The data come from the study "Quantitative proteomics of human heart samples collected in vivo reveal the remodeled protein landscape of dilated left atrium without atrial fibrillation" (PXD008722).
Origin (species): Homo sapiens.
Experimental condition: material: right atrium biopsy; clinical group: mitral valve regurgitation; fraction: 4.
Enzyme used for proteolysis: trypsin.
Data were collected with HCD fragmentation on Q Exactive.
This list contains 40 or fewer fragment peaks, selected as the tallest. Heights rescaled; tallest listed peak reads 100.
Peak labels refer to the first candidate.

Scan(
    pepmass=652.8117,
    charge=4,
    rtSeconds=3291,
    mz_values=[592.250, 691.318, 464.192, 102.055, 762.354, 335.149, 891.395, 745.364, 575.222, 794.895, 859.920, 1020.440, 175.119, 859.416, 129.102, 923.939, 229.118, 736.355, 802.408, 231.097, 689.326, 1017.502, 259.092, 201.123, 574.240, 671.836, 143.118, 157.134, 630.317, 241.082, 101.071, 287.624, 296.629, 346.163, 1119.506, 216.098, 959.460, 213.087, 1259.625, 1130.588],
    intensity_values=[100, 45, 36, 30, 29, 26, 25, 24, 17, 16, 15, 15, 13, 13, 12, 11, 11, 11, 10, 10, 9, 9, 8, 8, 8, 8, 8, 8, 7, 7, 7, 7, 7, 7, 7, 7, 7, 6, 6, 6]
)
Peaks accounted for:
175.119,y1
335.149,y2
464.192,y3
592.250,y4
296.629,y4²⁺
691.318,y5
346.163,y5²⁺
762.354,y6
891.395,y7
1020.440,y8
1119.506,y9
129.102,b2²⁺
689.326,b6
802.408,b7
1017.502,b9
1130.588,b10
1259.625,b11
630.317,b11²⁺
745.364,b13²⁺
794.895,b14²⁺
859.416,b15²⁺
923.939,b16²⁺
959.460,b17²⁺
574.240,y4-H2O
575.222,y4-NH3
287.624,y4-H2O²⁺
671.836,b12-H2O²⁺
736.355,b13-H2O²⁺
201.123,internal LS
213.087,internal Q(deam)T-H2O
216.098,internal SQ
229.118,internal DL
231.097,internal Q(deam)T
241.082,internal EE-H2O
259.092,internal EE
101.071,imm. Q
102.055,imm. E
859.920,b15²⁺ iso1
Ranking:
1. KKMDADLSQLQ(deam)TEVEEAVQEC(cam)R | 0.98
PTMs: deamidation on Q11 and carbamidomethylation on C21 | Precursor error: +0.8 ppm | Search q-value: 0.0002 | Source protein: Myosin-7 (MYH7, P12883) | Species: Homo sapiens | Measured neutral mass: 2607.218 Da